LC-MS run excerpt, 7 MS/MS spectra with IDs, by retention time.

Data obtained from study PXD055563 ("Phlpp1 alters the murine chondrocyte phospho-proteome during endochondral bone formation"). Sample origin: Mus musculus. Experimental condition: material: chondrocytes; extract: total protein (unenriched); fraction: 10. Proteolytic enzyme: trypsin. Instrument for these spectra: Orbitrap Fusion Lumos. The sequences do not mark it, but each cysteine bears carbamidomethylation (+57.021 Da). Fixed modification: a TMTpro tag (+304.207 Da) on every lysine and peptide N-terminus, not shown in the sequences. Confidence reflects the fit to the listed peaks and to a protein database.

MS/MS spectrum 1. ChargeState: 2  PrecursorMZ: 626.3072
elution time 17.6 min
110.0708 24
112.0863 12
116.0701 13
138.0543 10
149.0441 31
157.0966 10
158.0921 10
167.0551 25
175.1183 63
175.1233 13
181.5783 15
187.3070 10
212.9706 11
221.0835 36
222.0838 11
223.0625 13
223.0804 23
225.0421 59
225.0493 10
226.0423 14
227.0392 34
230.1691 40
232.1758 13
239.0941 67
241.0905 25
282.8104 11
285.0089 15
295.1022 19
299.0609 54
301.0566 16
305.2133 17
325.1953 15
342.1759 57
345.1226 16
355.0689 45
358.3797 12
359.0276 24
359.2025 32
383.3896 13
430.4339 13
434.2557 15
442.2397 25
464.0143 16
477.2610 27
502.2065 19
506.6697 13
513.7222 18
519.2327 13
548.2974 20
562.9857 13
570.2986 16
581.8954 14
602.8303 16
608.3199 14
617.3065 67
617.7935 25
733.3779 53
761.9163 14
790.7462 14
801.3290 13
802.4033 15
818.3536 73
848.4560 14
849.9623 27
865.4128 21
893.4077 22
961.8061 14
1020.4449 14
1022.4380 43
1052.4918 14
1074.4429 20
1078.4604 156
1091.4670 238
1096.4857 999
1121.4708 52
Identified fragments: y1 (175.1183), y3 (359.2025), y4 (519.2327), y7 (818.3536), b1 (434.2557), b2 (548.2974), b4 (733.3779), b5 (893.4077), y1-NH3 (158.0921), y3-NH3 (342.1759), y4-NH3 (502.2065), y7-NH3 (801.3290), a5 (865.4128), parent-NH3^2+ (617.7935), R-NH3 immonium (112.0863), tag ion (305.2133)
Hits:
- ENGQCPSR | secure
Molecular formula: C43[13C]7H83N15[15N]2O18S
Calculated monoisotopic mass: 1250.5998 Da
Matched intensity: 15%
Protein match: KN motif and ankyrin repeat domains 1 (Kank1, E9Q238)

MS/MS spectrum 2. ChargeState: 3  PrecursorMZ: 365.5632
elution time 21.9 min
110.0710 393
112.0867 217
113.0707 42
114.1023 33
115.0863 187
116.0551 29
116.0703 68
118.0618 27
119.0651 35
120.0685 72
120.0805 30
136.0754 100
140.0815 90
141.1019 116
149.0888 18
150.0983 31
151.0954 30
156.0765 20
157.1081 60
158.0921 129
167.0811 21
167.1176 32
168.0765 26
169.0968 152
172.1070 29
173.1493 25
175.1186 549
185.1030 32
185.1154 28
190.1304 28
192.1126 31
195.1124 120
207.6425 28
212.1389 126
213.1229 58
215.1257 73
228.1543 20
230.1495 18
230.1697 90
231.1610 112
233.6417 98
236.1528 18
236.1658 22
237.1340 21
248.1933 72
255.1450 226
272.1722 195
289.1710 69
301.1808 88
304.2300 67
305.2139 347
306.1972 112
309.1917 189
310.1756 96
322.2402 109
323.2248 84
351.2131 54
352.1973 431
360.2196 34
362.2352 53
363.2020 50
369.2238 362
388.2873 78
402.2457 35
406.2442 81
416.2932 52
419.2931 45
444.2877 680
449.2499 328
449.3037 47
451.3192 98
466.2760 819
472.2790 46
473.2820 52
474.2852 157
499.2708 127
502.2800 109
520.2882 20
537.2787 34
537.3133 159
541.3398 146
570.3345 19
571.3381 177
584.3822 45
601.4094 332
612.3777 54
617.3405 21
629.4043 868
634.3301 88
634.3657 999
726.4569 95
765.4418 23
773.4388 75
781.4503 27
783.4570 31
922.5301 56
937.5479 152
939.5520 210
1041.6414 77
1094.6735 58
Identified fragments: y1 (175.1186), y2 (272.1722), y3 (369.2238), y3^2+ (185.1154), y4 (466.2760), y4^2+ (233.6417), y5 (537.3133), y6 (634.3657), b1^2+ (231.1610), b3 (629.4043), b4 (726.4569), y1-H2O (157.1081), y1-NH3 (158.0921), y2-NH3 (255.1450), y3-H2O (351.2131), y3-NH3 (352.1973), y4-NH3 (449.2499), y5-NH3 (520.2882), y6-NH3 (617.3405), b2-NH3 (541.3398), b3-NH3 (612.3777), b3-H2O^2+ (306.1972), a3 (601.4094), parent (1094.6735), internal-PA-CO (141.1019), internal-PP-CO (167.1176), internal-PA (169.0968), internal-PP (195.1124), internal-PAPP (363.2020), R-NH3 immonium (112.0867), tag ion (305.2139)
Hits:
- RPAPPPR | secure
Molecular formula: C43[13C]7H84N14[15N]2O11
Calculated monoisotopic mass: 1093.6681 Da
Matched intensity: 58%

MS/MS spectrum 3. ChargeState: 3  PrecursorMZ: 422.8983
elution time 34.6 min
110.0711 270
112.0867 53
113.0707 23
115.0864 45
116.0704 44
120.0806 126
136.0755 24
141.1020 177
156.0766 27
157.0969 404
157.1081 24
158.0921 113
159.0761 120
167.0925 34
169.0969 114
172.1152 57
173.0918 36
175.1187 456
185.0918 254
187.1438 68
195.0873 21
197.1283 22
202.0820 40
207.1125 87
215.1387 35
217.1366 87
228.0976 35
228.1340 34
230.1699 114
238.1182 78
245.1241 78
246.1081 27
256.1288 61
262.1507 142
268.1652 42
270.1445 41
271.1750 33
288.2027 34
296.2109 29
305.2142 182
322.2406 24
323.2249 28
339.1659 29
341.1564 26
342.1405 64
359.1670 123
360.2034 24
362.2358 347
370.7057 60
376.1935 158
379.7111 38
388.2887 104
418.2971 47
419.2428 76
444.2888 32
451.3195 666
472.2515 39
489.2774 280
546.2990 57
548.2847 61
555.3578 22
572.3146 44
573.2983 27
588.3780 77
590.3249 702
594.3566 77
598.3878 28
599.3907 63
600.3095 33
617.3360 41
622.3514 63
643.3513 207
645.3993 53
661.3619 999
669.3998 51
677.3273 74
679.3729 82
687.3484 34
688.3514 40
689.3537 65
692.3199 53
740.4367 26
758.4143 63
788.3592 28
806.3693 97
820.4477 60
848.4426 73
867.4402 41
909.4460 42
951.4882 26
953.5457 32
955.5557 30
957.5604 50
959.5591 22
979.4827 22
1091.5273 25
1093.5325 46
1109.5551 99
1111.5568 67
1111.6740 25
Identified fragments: y1 (175.1187), y2 (288.2027), y3 (419.2428), y4 (548.2847), y5 (677.3273), y5^2+ (339.1659), y6 (806.3693), b3^2+ (360.2034), b4 (848.4426), b5 (979.4827), y1-H2O (157.1081), y1-NH3 (158.0921), y2-NH3 (271.1750), y6-H2O (788.3592), a4 (820.4477), a5 (951.4882), R-NH3 immonium (112.0867), tag ion (305.2142)
Hits:
- REEEMIR | probable
Molecular formula: C46[13C]7H92N14[15N]2O17S
Calculated monoisotopic mass: 1265.6723 Da
Matched intensity: 15%
Protein match: Paraspeckle component 1 (Pspc1, Q8R326)

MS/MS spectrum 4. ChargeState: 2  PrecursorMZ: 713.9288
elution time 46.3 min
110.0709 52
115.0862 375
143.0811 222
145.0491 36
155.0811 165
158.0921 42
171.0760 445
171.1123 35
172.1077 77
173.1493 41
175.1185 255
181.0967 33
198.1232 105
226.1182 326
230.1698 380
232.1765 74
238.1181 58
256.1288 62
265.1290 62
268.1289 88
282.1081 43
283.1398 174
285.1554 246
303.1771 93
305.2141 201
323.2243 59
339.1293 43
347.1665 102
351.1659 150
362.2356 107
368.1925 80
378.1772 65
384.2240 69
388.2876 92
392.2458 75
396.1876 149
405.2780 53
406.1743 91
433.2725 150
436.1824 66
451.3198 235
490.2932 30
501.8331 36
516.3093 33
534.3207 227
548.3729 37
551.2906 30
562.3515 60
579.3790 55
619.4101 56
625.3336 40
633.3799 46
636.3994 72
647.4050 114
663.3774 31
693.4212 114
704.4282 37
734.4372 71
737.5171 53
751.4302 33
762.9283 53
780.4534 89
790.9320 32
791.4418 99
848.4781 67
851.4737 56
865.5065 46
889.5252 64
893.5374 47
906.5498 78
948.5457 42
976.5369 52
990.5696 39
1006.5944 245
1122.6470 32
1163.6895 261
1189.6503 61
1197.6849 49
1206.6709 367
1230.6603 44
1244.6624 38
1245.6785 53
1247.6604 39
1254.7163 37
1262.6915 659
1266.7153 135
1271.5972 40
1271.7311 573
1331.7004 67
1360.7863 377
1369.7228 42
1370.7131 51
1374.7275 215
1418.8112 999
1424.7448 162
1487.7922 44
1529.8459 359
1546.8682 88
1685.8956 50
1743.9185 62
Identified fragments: y1 (451.3198), y2 (579.3790), y3 (636.3994), y4 (693.4212), y5 (780.4534), y6 (893.5374), b1 (362.2356), b2 (433.2725), b3 (534.3207), b4 (647.4050), b5 (734.4372), b7 (848.4781), b8 (976.5369), y2-NH3 (562.3515), b3-H2O (516.3093), a2 (405.2780), a4 (619.4101), a8 (948.5457), tag ion (305.2141)
Hits:
- GATLSGGQK | probable
Molecular formula: C49[13C]14H109N13[15N]4O19
Calculated monoisotopic mass: 1425.8437 Da
Matched intensity: 15%
Protein match: ATP-binding cassette sub-family C member 4 (Abcc4, E9Q236)

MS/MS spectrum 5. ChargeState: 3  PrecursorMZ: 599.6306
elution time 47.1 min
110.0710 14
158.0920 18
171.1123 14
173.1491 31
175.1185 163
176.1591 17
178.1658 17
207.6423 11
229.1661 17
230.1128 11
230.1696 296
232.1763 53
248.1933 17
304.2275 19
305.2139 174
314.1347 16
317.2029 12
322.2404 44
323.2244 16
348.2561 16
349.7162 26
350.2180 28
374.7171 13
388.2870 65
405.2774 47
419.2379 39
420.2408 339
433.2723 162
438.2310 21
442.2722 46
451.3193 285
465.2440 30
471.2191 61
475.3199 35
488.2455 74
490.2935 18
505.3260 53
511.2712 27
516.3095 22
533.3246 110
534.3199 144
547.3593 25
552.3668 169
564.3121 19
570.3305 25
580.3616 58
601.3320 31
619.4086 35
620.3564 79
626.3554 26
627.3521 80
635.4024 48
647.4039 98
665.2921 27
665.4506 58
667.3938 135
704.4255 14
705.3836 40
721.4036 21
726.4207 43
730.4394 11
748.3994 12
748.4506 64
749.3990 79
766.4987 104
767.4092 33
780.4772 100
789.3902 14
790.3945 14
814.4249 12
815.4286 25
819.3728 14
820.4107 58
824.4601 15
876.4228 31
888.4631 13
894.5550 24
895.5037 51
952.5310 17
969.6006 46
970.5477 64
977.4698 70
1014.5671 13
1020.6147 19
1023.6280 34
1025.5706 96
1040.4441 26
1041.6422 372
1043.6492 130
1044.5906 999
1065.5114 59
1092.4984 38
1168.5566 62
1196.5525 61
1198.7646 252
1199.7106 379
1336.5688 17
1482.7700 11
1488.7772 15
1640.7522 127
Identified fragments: y1 (175.1185), y4 (488.2455), y5 (601.3320), y7 (789.3902), y8 (876.4228), y9 (977.4698), y10 (1092.4984), y12 (1336.5688), b3 (705.3836), b4 (820.4107), b7 (1065.5114), b8 (1196.5525), y1-NH3 (158.0920), y4-NH3 (471.2191), a8 (1168.5566), tag ion (305.2139), y7 13C (790.3945)
Hits:
- REDDTSGMLPTDR | probable
Molecular formula: C66[13C]7H122N20[15N]2O28S
Calculated monoisotopic mass: 1795.8695 Da
Matched intensity: 14%
Protein match: LIM domain only 7 (Lmo7, A0AAQ4VMW3)

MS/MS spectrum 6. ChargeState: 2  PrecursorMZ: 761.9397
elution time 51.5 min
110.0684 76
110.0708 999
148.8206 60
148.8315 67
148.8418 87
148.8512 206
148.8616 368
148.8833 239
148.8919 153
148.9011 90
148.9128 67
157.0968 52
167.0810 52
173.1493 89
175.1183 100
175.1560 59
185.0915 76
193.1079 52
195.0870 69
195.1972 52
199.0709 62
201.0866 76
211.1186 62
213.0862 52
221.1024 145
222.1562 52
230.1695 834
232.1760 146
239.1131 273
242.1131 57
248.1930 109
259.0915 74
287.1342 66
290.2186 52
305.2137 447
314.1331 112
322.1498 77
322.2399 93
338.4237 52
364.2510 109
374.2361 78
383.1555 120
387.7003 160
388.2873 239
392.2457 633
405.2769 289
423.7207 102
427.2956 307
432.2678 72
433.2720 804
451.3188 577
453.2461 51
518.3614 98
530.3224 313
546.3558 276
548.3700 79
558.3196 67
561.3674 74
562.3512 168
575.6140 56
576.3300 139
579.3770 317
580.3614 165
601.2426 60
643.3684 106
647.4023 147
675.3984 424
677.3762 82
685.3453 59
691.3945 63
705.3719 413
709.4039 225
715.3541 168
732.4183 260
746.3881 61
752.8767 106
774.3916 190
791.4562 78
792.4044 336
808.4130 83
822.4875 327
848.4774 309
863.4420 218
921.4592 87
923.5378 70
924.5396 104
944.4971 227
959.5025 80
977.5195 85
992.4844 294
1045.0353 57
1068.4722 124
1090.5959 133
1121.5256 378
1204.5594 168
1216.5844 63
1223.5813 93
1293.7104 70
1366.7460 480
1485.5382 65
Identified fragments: y1 (451.3188), y2 (579.3770), y4 (791.4562), y5 (848.4774), y6 (977.5195), y7 (1090.5959), b1 (433.2720), b2 (546.3558), b3 (675.3984), b4 (732.4183), b6 (944.4971), y2-H2O (561.3674), y2-NH3 (562.3512), y3-NH3 (677.3762), y6-H2O (959.5025), a1 (405.2769), a2 (518.3614), a3 (647.4023), tag ion (305.2137)
Hits:
- QLEGPDQK | secure
Molecular formula: C54[13C]14H113N13[15N]4O21
Calculated monoisotopic mass: 1521.8648 Da
Matched intensity: 28%
Protein match: Calpastatin (Cast, P51125)

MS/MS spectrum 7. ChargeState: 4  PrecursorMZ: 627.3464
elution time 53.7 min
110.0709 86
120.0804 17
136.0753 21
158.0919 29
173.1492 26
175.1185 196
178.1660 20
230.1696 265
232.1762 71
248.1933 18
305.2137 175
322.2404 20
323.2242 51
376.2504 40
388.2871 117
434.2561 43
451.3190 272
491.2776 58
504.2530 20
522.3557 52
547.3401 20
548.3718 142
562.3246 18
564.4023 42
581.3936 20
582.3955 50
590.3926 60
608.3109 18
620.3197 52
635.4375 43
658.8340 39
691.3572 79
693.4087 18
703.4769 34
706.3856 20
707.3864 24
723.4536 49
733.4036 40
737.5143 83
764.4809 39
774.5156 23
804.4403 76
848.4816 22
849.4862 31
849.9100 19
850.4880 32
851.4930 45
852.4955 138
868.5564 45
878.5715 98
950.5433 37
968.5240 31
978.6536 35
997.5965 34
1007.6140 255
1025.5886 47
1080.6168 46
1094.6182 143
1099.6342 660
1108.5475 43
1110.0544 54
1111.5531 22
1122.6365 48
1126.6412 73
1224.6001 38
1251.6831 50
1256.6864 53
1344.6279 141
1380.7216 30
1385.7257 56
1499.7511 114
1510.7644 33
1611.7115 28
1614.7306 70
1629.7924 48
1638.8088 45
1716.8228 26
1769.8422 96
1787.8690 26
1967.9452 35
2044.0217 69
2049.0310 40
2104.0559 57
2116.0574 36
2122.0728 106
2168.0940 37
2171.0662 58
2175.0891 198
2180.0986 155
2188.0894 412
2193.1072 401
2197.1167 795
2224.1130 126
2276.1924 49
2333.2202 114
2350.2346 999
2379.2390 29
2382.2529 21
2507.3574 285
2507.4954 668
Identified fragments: y1 (175.1185), y5 (878.5715), y6 (1007.6140), y7 (1122.6365), y8 (1251.6831), y9 (1380.7216), y11 (1638.8088), y12 (1769.8422), b1 (737.5143), b2 (868.5564), b3 (997.5965), b4 (1126.6412), b7 (1499.7511), y1-NH3 (158.0919), y2-NH3 (590.3926), y3-NH3 (703.4769), y4-NH3 (774.5156), b9-NH3^2+ (849.9100), tag ion (305.2137)
Hits:
- KMEEEEDESALKR | probable
Molecular formula: C88[13C]21H183N21[15N]6O36S
Calculated monoisotopic mass: 2505.3566 Da
Matched intensity: 15%
Protein match: DNA replication licensing factor MCM6 (Mcm6, P97311)